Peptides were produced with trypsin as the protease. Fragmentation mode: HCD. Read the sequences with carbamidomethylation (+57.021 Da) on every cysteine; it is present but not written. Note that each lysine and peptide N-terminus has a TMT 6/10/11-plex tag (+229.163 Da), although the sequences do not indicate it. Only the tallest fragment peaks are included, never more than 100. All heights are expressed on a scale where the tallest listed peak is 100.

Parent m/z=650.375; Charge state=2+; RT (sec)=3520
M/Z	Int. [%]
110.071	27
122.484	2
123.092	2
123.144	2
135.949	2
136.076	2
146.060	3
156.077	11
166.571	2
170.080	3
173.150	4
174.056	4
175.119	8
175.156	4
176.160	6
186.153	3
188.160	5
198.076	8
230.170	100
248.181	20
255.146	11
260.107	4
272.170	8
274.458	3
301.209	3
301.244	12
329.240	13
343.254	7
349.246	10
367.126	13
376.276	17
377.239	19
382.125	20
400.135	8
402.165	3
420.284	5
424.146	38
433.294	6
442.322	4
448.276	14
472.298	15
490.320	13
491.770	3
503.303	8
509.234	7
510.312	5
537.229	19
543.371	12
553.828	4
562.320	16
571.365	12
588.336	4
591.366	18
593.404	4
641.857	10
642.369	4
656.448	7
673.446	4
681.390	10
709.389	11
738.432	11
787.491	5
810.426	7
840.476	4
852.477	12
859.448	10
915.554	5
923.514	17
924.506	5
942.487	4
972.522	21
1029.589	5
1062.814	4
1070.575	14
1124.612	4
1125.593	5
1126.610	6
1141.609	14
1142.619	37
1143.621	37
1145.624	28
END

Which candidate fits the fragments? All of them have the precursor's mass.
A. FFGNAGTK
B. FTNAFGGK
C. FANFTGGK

C, that is, FANFTGGK.

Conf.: 0.99
What each peak is:
m/z 376.28: y1 +K
m/z 433.29: y2 +G
m/z 490.32: y3 +G
m/z 591.37: y4 +T
m/z 738.43: y5 +F
m/z 852.48: y6 +N
m/z 923.51: y7 +A
m/z 377.24: b1 +F
m/z 448.28: b2 +A
m/z 562.32: b3 +N
m/z 709.39: b4 +F
m/z 810.43: b5 +T
m/z 349.25: a1
m/z 420.28: a2
m/z 681.39: a4
m/z 641.86: precursor-NH3²⁺
m/z 230.17: cleaved tag